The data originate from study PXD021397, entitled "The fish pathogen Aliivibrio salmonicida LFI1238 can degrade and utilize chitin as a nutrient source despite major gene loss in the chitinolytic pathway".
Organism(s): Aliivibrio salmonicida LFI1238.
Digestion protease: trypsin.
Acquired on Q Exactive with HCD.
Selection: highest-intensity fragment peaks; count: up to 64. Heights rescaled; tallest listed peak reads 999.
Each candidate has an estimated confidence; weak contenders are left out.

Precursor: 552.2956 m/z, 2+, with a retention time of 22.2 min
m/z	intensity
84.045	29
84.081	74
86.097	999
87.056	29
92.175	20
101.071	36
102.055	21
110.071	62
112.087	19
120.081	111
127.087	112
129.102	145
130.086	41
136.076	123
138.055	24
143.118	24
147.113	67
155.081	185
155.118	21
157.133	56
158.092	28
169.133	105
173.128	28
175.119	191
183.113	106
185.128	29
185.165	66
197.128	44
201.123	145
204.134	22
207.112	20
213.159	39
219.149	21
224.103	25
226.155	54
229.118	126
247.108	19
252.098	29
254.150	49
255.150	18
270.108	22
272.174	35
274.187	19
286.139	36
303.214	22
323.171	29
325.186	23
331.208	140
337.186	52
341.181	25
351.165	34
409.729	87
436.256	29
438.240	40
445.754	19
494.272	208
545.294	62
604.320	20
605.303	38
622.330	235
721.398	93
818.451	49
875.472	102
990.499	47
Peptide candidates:
  LDGPVQYGVR: 99%
Theoretical neutral mass: 1102.5771 Da | Precursor mass error: -0.4 ppm | Intensity explained: 69% | Cleavages seen: 9 of 9
Assignments: {"175.119": "y1", "274.187": "y2", "331.208": "y3", "494.272": "y4", "622.330": "y5", "721.398": "y6", "818.451": "y7", "409.729": "y7++", "875.472": "y8", "438.240": "y8++", "990.499": "y9", "229.118": "b2", "286.139": "b3", "158.092": "y1-NH3", "605.303": "y5-NH3", "201.123": "a2", "127.087": "int GP-CO", "155.081": "int GP", "169.133": "int PV-CO", "197.128": "int PV", "254.150": "int GPV", "270.108": "int DGP", "325.186": "int PVQ", "84.045": "imm Q-NH3", "86.097": "imm L/I", "101.071": "imm Q", "112.087": "imm R-NH3", "136.076": "imm Y"}